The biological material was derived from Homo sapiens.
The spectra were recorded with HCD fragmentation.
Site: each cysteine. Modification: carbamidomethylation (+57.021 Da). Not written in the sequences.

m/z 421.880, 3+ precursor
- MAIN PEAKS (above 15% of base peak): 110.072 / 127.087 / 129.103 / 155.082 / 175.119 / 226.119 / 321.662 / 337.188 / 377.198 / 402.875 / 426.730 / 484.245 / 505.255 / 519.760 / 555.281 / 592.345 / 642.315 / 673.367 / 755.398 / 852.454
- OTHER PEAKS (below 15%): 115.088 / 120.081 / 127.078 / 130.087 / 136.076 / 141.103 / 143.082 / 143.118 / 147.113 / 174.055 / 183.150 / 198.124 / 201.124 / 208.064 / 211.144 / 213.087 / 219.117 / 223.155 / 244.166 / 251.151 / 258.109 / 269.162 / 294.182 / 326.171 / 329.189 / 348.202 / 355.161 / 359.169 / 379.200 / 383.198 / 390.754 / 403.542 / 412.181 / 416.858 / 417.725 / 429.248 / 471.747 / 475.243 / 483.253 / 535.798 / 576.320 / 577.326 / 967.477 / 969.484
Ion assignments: [(110.072, "imm(H)"), (115.088, "internal AA-CO"), (127.087, "a2+"), (143.082, "internal AA"), (155.082, "b2+"), (175.119, "y1+"), (183.150, "internal PL-CO"), (198.124, "a3+"), (211.144, "internal PL"), (213.087, "internal DP"), (223.155, "internal LH-CO"), (226.119, "b3+"), (251.151, "internal LH"), (258.109, "internal AAD"), (321.662, "y5++"), (326.171, "internal DPL"), (348.202, "internal PLH"), (355.161, "internal PAAD"), (377.198, "y3+"), (402.875, "y11+++"), (412.181, "b5+"), (426.730, "y7++"), (475.243, "y8-H2O++"), (484.245, "y8++"), (505.255, "y4+"), (519.760, "y9++"), (555.281, "y10++"), (642.315, "y5+"), (755.398, "y6+"), (852.454, "y7+"), (967.477, "y8+")]
Suggested sequence: GPAADPLHQAMR [99%]
Formula: C53H86N18O16S; Calculated mass: 1262.6190 Da; Matched intensity: 75%; Precursor neutral mass: 1262.618 Da; Order not shown by the fragments: A10-M11